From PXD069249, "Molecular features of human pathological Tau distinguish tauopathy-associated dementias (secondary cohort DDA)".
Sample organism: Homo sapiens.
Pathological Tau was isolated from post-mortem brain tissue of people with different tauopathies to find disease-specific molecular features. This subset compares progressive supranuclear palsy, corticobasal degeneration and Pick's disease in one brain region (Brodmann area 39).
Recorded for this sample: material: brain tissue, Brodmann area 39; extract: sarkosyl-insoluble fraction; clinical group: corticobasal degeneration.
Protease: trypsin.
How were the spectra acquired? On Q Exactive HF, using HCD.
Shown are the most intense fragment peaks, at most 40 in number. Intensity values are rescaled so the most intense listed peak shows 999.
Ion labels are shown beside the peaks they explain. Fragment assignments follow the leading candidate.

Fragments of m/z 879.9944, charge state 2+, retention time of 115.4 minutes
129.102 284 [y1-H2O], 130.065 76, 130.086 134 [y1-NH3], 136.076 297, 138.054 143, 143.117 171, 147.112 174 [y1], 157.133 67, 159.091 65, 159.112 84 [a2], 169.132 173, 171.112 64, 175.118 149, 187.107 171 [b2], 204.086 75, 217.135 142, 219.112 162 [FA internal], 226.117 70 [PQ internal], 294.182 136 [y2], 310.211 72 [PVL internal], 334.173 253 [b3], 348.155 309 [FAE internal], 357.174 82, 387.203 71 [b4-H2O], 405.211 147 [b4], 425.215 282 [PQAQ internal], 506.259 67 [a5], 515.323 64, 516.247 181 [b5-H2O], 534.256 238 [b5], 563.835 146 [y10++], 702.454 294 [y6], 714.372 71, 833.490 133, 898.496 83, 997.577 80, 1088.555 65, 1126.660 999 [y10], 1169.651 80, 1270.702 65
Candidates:
  SVFAEVPQAQPVLVFK (prob. 0.99)
Mods: none
Chemical formula: C84H131N19O22
Error: +1.5 ppm
Taxon: Homo sapiens
Measured neutral mass: 1757.974 Da